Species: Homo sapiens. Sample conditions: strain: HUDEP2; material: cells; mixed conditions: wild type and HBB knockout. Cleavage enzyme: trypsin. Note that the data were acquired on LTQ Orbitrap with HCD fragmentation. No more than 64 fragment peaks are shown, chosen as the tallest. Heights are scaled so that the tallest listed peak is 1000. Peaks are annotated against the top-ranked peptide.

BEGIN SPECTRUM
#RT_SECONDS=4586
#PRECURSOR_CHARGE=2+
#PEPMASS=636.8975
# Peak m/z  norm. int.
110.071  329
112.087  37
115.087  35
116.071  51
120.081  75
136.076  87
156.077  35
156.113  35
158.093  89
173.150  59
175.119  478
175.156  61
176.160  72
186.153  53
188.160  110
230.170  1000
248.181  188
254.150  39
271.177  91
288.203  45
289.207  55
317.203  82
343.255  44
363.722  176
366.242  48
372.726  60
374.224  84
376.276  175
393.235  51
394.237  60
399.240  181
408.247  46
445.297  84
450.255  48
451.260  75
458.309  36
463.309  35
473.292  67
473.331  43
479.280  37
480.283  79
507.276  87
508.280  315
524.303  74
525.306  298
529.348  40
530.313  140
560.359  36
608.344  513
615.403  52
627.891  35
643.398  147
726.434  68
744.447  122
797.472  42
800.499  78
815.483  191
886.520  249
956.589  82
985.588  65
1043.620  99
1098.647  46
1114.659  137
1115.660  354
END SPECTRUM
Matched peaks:
112.087,immonium R-NH3
158.093,y1-NH3
175.119,y1
230.170,whole tag
271.177,y2-NH3
288.203,y2
289.207,a1
317.203,b1
374.224,b2
445.297,a3
458.309,y4
473.292,b3
529.348,y5
530.313,b4
615.403,a5
627.891,parent-H2O^2
643.398,b5
726.434,b6-H2O
744.447,b6
797.472,b7-H2O
800.499,y8
815.483,b7
886.520,b8
956.589,y10
985.588,b9
Top candidate: (tmt)-SGVGLTAAVLR
Match confidence: 99%
Alternative assignments: none in contention
Mods: a TMT 6/10/11-plex tag on the N-terminus | Share of listed intensity explained: 44% | Cleavages seen: 10 of 10 | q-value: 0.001 | Organism: Homo sapiens | Measured neutral mass: 1271.780 Da | Peptide ends: one end was not made by the enzyme